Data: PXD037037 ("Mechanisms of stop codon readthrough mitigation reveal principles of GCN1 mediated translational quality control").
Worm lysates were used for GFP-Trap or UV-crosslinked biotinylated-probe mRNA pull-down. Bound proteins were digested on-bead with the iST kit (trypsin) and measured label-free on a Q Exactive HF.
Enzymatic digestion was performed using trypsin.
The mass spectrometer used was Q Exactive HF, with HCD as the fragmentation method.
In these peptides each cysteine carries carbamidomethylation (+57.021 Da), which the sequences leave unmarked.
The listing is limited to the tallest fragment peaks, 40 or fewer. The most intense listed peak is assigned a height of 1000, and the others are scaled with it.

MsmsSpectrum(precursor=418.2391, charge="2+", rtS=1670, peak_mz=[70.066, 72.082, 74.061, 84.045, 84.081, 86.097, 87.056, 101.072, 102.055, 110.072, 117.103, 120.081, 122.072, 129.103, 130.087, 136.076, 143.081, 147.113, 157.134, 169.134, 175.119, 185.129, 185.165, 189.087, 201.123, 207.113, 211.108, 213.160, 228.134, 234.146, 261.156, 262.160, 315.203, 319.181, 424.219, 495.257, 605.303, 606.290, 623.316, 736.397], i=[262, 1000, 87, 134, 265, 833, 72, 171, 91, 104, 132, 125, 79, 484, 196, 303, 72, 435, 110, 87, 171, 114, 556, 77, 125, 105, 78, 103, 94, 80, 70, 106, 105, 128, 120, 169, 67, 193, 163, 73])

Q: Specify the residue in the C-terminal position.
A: Lysine, i.e. K.

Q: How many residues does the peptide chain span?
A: 8 residues in total.

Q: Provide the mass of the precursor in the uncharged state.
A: Multiplying (m/z − 1.00728) by 2 gives a neutral mass of 834.464 Da.

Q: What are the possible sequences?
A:
1. VLQAGGYK, 99%

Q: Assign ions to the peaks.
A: 72.082 -> imm. V, 84.045 -> imm. Q-NH3, 84.081 -> imm. K-NH3, 86.097 -> imm. L/I, 101.072 -> imm. Q, 129.103 -> y1-H2O, 130.087 -> y1-NH3, 136.076 -> imm. Y, 147.113 -> y1, 185.165 -> a2, 213.160 -> b2, 424.219 -> y4, 495.257 -> y5, 606.290 -> y6-NH3, 623.316 -> y6, 736.397 -> y7

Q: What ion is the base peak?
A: The ion imm. V gives the peak at m/z 72.082; it corresponds to the immonium ion of valine.

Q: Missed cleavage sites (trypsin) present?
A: No, none.